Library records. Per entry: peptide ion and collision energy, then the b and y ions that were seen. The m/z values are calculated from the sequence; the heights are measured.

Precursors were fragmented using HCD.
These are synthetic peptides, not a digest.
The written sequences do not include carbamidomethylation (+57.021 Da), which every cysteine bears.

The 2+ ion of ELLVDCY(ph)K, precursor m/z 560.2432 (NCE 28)
147.1128	11	y1
243.1339	57	b2
356.2180	50	b3
382.6379	6	y5²⁺
390.1425	9	y2
439.1799	7	y6²⁺
455.2864	11	b4
550.1731	26	y3
665.2001	100	y4
764.2685	78	y5
877.3525	52	y6
990.4366	2	y7

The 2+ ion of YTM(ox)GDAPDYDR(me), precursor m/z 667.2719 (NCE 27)
189.1346	14	y1
265.1183	16	b2
412.1537	11	b3
467.2249	12	y3
469.1751	6	b4
535.2164	59	y9²⁺
584.2021	7	b5
585.7402	51	y10²⁺
655.2392	12	b6
679.3046	100	y5
750.3417	42	y6
865.3687	17	y7
922.3901	76	y8
1069.4255	32	y9

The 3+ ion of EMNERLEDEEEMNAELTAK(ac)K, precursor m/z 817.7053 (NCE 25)
147.1128	24	y1
317.2183	41	y2
388.2554	23	y3
489.3031	73	y4
524.2788	13	y9²⁺
573.7402	15	b9²⁺
602.3872	92	y5
702.7828	80	b11²⁺
731.4298	88	y6
802.4669	63	y7
825.3245	15	b13²⁺
860.8431	62	b14²⁺
902.4036	24	b7
916.5098	100	y8
1017.4306	17	b8
1047.5503	24	y9
1146.4731	17	b9
1176.5929	18	y10
1275.5157	24	b10
1404.5583	47	b11

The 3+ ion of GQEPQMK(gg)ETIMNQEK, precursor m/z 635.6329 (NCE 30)
147.1128	8	y1
186.0873	57	b2
276.1554	5	y2
315.1299	18	b3
404.2140	5	y3
518.2569	21	y4
540.2413	3	b5
617.8085	9	y9²⁺
649.2974	51	y5
671.2817	3	b6
683.3287	9	y10²⁺
762.3815	25	y6
795.8843	100	y12²⁺
860.4056	4	y13²⁺
863.4291	27	y7
992.4717	24	y8
1234.6096	7	y9
1365.6501	4	y10

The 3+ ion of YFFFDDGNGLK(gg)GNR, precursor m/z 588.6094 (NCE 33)
175.1190	16	y1
289.1619	10	y2
294.6642	6	y4²⁺
311.1390	65	b2
346.1833	100	y3
351.2063	3	y5²⁺
379.7170	3	y6²⁺
458.2074	7	b3
465.2492	7	y8²⁺
522.7627	9	y9²⁺
580.2762	15	y10²⁺
588.3212	84	y4
653.8104	26	y11²⁺
701.4053	25	y5
727.3445	15	y12²⁺
758.4268	67	y6
872.4697	28	y7
929.4911	54	y8
1044.5181	41	y9
1159.5450	77	y10
1306.6134	20	y11

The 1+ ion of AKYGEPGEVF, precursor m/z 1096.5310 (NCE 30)
166.0863	2	y1
200.1394	11	b2
265.1547	3	y2
363.2027	5	b3
394.1973	1	y3
420.2242	2	b4
548.2715	75	y5
549.2667	100	b5
646.3195	4	b6
677.3141	2	y6
703.3409	2	b7
832.3835	9	b8
931.4520	5	b9

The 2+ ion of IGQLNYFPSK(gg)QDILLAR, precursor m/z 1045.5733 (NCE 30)
171.1128	1	b2
175.1190	6	y1
246.1561	7	y2
299.1714	29	b3
359.2401	7	y3
412.2554	5	b4
472.3242	9	y4
526.2984	5	b5
585.4083	10	y5
627.8619	11	y10²⁺
689.3617	7	b6
700.4352	5	y6
701.3961	6	y11²⁺
828.4938	7	y7
836.4301	7	b7
839.9492	2	y13²⁺
896.4912	5	y14²⁺
989.0312	5	y16²⁺
1070.6317	3	y8
1157.6637	7	y9
1254.7164	100	y10
1401.7849	34	y11
1564.8481	11	y12
1678.8911	8	y13
1791.9752	1	y14

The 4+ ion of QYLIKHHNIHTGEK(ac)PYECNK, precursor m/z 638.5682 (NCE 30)
147.1128	6	y1
261.1557	5	y2
292.1292	4	b2
405.2133	5	b3
405.6762	44	y6²⁺
421.1864	12	y3
490.7289	9	y7²⁺
550.2290	22	y4
581.3093	1	b14³⁺
590.2739	5	y14³⁺
635.9602	4	y15³⁺
678.6585	5	y16³⁺
702.8143	2	y11²⁺
711.0288	1	b17³⁺
713.2923	20	y5
716.3532	7	y17³⁺
754.0479	9	y18³⁺
786.4075	78	b13²⁺
808.4023	6	y19³⁺
810.3451	100	y6
816.3777	2	y13²⁺
871.4603	8	b14²⁺
884.9072	5	y14²⁺
953.4366	5	y15²⁺
980.4506	5	y7
1109.4932	2	y8
1166.5146	4	y9
1571.8077	2	b13

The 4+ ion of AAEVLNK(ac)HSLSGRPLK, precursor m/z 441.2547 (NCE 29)
143.0815	41	b2
147.1128	23	y1
272.1241	14	b3
426.9141	16	y11³⁺
464.6088	26	y12³⁺
497.6316	15	y13³⁺
497.7932	24	y9²⁺
570.3722	5	y5
582.8460	32	y10²⁺
639.8675	91	y11²⁺
657.4042	31	y6
696.4095	100	y12²⁺
745.9437	26	y13²⁺
770.4883	7	y7
857.5203	23	y8

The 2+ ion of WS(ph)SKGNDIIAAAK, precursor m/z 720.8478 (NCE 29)
147.1128	29	y1
218.1499	38	y2
289.1870	29	y3
354.0850	5	b2
360.2242	39	y4
473.3082	15	y5
484.6973	3	b8²⁺
500.7929	15	y10²⁺
544.3090	30	y11²⁺
586.3923	21	y6
627.8081	5	y12²⁺
701.4192	10	y7
815.4622	10	y8
872.4836	100	y9
1000.5786	22	y10
1087.6106	15	y11

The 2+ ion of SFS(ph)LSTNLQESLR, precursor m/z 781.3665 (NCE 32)
175.1190	12	y1
235.1077	15	b2
288.2030	3	y2
375.2350	16	y3
402.1061	9	b3
504.2776	20	y4
632.3362	30	y5
745.4203	21	y6
859.4632	32	y7
960.5109	54	y8
1047.5430	100	y9
1160.6270	18	y10
1327.6254	6	y11

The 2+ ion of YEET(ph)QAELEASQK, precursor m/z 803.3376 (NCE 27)
147.1128	10	y1
275.1714	12	y2
293.1132	79	b2
362.2034	30	y3
422.1558	30	b3
433.2405	57	y4
562.2831	42	y5
657.2847	5	y11²⁺
675.3672	50	y6
731.2284	8	b5
802.2655	9	b6
804.4098	66	y7
875.4469	100	y8
931.3081	7	b7
1003.5055	34	y9
1044.3921	8	b8
1184.5195	14	y10
1313.5620	18	y11